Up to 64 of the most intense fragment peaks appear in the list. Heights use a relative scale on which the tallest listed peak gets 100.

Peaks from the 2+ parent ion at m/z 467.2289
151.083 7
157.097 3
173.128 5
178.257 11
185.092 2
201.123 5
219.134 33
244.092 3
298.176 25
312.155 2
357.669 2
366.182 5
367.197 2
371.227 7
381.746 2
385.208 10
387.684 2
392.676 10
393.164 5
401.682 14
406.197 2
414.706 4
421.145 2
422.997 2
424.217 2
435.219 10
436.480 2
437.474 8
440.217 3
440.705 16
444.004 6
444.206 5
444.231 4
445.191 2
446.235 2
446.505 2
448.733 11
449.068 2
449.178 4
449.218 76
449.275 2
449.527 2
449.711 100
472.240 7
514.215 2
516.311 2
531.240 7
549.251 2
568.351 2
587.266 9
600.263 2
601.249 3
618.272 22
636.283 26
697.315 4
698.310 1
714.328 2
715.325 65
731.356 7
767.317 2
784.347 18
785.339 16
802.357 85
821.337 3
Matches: {"SPISSDQSL": "99%"}
Modified residues: none
Chemical formula: C38H64N10O17
Monoisotopic mass: 932.4451 Da
Precursor error: -2.0 ppm
Matched intensity: 48%
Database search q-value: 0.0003
Order taken from the database: S1-P2
Interpreted peaks:
a2 157.10
b2 185.09
y2-H2O 201.12
y2 219.13
internal-DQ 244.09
b3 298.18
b4-H2O 367.20
b4 385.21
y4-H2O 444.21
y4-NH3 445.19
b5 472.24
y5-H2O 531.24
y5 549.25
b6 587.27
y6-H2O 618.27
y6 636.28
b7-H2O 697.32
b7 715.33
y7-H2O 731.36
b8-H2O 784.35
b8 802.36

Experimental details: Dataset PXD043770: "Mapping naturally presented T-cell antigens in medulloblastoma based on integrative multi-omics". Source organism: Homo sapiens. Conditions of this sample: material: brain tumor tissue; clinical group: medulloblastoma; extract: HLA class I immunoprecipitation (W6/32). The analysis was done without digesting the sample with a protease. The spectra come from Orbitrap Fusion Lumos, and fragmentation was by CID.